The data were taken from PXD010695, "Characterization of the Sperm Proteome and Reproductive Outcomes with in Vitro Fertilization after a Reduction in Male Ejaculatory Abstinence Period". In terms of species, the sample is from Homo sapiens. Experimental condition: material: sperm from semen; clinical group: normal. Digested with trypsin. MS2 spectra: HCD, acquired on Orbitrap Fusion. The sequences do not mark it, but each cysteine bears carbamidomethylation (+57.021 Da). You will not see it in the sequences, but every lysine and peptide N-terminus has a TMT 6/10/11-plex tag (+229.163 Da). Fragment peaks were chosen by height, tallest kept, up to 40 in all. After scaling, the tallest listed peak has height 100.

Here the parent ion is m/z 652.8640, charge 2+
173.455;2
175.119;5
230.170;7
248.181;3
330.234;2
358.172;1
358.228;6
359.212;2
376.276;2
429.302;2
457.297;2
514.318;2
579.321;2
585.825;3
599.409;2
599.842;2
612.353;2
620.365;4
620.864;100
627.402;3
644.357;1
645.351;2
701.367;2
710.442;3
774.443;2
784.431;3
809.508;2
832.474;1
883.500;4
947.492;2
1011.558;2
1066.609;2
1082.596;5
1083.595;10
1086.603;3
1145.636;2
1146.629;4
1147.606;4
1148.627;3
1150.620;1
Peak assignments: 175.119 -> y1+; 230.170 -> whole tag; 330.234 -> a1+; 358.228 -> b1+; 429.302 -> a2+; 457.297 -> b2+; 514.318 -> b3+; 599.409 -> a4+; 620.864 -> precursor-CH4SO++; 627.402 -> b4+; 710.442 -> b5-CH4SO+; 774.443 -> b5+; 784.431 -> y7-CH4SO+; 809.508 -> b6-CH4SO+; 883.500 -> y8-CH4SO+; 947.492 -> y8+; 1066.609 -> b8-CH4SO+
Peptide candidates:
  QVGLM[Oxidation]VQER | 0.90
Mods: oxidation on M5
Calculated mass: 1303.7121 Da
Precursor mass error: +1.0 ppm
Intensity explained: 70%
Protein: Alpha-aminoadipic semialdehyde dehydrogenase (ALDH7A1, P49419)
Location: 281-289
Species: Homo sapiens